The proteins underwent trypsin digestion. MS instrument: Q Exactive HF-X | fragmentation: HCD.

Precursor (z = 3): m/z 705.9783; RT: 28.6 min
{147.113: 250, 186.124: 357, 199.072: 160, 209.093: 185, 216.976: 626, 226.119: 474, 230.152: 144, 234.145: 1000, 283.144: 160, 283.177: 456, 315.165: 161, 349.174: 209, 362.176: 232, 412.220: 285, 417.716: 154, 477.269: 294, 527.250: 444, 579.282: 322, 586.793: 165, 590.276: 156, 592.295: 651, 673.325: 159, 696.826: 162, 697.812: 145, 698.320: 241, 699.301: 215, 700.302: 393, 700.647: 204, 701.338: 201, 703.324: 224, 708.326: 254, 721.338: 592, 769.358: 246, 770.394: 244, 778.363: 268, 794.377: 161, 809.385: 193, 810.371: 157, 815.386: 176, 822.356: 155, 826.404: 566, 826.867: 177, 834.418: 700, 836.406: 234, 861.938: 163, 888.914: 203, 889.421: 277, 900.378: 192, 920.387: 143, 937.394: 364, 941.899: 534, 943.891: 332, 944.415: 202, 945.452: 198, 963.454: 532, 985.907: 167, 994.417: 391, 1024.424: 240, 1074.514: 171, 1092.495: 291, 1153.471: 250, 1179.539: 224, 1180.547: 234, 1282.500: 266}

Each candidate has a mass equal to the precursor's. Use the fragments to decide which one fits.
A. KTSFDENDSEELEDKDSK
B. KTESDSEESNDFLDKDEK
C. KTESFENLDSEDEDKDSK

Pick A, KTSFDENDSEELEDKDSK. Matched b and y ion counts: 24 for A, 4 for B and 11 for C.

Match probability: 99%
Fragment matches:
147.113 → y1
230.152 → b2
234.145 → y2
349.174 → y3
417.716 → y7²⁺
477.269 → y4
579.282 → b5
590.276 → y10²⁺
592.295 → y5
700.302 → p-NH3³⁺
703.324 → y6-H2O
708.326 → b6
721.338 → y6
822.356 → b7
834.418 → y7
900.378 → y15²⁺
937.394 → b8
941.899 → b16²⁺
943.891 → y16²⁺
945.452 → y8-H2O
963.454 → y8
985.907 → y17-NH3²⁺
994.417 → y17²⁺
1024.424 → b9
1074.514 → y9-H2O
1092.495 → y9
1153.471 → b10
1179.539 → y10
1180.547 → y10 M+1
1282.500 → b11